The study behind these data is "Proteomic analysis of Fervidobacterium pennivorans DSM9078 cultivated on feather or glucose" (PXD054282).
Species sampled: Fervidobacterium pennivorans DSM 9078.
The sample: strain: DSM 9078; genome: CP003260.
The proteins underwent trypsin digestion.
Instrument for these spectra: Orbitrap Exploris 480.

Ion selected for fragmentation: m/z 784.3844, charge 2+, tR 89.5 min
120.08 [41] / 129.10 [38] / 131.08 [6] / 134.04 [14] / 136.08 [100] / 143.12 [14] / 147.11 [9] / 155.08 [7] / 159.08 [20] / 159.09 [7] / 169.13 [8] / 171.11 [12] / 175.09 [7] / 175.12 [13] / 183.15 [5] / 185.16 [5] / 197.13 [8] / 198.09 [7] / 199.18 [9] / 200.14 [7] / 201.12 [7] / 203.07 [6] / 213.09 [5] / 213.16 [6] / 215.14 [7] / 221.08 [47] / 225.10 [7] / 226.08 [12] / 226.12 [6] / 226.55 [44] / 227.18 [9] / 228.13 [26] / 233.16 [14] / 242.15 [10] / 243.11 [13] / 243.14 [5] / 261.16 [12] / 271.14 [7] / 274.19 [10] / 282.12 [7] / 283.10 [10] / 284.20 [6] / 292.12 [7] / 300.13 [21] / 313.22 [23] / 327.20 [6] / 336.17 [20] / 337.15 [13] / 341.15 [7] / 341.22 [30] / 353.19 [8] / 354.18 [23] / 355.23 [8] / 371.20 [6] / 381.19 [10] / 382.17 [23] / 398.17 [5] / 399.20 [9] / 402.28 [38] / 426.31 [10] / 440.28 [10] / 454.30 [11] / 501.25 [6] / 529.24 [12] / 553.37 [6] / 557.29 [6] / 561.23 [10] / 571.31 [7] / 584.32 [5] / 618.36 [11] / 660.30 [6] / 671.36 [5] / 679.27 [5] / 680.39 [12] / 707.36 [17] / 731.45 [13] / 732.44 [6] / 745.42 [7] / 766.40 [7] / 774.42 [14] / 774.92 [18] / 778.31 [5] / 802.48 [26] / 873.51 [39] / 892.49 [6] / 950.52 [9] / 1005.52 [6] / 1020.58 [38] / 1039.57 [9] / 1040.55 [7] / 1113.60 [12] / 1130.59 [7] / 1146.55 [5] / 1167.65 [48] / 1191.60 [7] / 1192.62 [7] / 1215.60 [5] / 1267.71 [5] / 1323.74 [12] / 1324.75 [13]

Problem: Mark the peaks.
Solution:
134.04 y1+
136.08 imm(Y)
143.12 a2+
171.11 b2+
200.14 a3+
203.07 y2-H2O+
221.08 y2+
228.13 b3+
284.20 internal GLI
292.12 y3+
313.22 a4+
341.15 internal PEN
341.22 b4+
398.17 internal YYA
426.31 a5+
454.30 b5+
553.37 b6+
950.52 b10+
1113.60 b11+

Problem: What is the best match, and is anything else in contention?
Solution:
1) LGGLIVGPENYYASD, 0.99

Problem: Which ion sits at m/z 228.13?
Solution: m/z 228.13 corresponds to b3+, i.e. the first 3 residues (LGG), charge 1+.

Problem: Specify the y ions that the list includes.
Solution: y1, y2 and y3.

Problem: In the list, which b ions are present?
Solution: b2, b3, b4, b5, b6, b10 and b11.

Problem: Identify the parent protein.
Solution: Periplasmic protein involved in polysaccharide export (Ferpe_0100, H9U9R9), residues 826 to 840.